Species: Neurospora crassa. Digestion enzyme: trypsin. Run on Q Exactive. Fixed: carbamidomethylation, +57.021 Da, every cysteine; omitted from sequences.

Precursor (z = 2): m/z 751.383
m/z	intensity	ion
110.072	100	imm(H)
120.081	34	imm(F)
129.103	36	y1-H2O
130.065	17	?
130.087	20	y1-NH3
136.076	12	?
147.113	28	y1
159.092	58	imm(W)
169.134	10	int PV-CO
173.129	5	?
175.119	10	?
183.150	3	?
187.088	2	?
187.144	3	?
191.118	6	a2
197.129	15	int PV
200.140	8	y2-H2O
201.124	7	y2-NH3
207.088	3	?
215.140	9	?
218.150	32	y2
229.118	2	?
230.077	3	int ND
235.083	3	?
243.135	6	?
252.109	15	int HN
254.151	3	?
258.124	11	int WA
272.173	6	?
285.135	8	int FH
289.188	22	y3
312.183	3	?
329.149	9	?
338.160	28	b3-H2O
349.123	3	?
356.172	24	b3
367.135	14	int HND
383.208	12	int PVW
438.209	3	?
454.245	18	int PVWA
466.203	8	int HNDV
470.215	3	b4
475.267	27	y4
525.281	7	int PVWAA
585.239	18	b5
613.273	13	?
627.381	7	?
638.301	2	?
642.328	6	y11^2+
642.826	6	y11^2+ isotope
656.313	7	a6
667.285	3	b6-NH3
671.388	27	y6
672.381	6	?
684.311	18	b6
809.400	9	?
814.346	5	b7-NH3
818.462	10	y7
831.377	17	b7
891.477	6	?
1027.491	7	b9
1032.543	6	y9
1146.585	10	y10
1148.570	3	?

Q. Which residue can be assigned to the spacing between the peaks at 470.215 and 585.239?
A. Gap 115.024: aspartate (D), residue mass 115.027.

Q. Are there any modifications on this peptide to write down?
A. No, none to report.

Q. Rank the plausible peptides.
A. AFHNDVFPVWAAK, probability 0.99

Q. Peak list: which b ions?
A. b3, b4, b5, b6, b7 and b9.

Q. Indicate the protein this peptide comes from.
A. Ornithine aminotransferase (ota, U9W8E1), residues 106 to 118.

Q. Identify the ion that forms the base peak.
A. m/z 110.072 is due to imm(H), that is, the immonium ion of histidine.